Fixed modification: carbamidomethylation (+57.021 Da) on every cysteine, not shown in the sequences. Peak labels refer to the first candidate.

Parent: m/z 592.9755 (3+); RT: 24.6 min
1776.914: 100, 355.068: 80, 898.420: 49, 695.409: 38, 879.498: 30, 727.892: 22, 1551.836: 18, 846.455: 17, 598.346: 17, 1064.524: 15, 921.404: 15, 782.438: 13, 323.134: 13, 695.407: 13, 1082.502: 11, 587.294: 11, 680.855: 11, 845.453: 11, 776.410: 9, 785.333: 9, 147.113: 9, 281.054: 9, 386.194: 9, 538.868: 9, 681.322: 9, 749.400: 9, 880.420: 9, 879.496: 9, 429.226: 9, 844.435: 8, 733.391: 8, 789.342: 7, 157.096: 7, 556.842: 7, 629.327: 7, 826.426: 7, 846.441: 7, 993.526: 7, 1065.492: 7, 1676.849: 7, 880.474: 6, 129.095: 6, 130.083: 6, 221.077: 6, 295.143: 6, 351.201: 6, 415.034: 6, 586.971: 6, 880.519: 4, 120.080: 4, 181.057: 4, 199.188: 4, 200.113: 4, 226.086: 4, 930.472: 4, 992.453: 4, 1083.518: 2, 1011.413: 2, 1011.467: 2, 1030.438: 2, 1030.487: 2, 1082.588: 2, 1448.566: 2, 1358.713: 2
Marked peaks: 147.113 (y1), 598.346 (y5), 695.409 (y6), 782.438 (y7), 879.496 (y8), 727.892 (y13++), 1551.836 (y14), 776.410 (y14++), 226.086 (b2), 323.134 (b3), 785.333 (b7), 898.420 (b8), 1082.502 (b10), 880.420 (b8-H2O), 1065.492 (b10-NH3), 295.143 (a3), 586.971 (p-H2O+++), 587.294 (p-NH3+++), 1776.914 (p), 429.226 (int PPPH)
Sequences that fit:
* (-17.03)-QNPPPHMLPSPPKPEK | 0.99
Mods: cyclisation to pyroglutamate on the N-terminus
Chemical formula: C81H125N21O22S
Theoretical neutral mass: 1775.9029 Da
Cleavages seen: 8 of 15
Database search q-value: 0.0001
From protein: Clathrin light chain (CEY00_Acc19001, A0A2R6QC74)
Protein positions: 250-265
Taxon: Actinidia chinensis
Residues whose order the peaks leave open: Q1-N2, P4-M7, P12-E15

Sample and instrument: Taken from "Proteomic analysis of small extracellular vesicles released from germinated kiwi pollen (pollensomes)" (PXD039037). The material is from Actinidia chinensis. Extracellular vesicles (pollensomes) were isolated from the medium of kiwi pollen germinated in vitro and profiled by proteomics. The aim was to characterise the vesicle proteome and its markers such as ALIX homolog. Sample details: material: extracellular vesicles from pollen; treatment: germinated pollen; medium: germination medium (10% sucrose, boric acid, calcium nitrate). The peptides come from proteins digested with trypsin. Which instrument? TripleTOF 6600.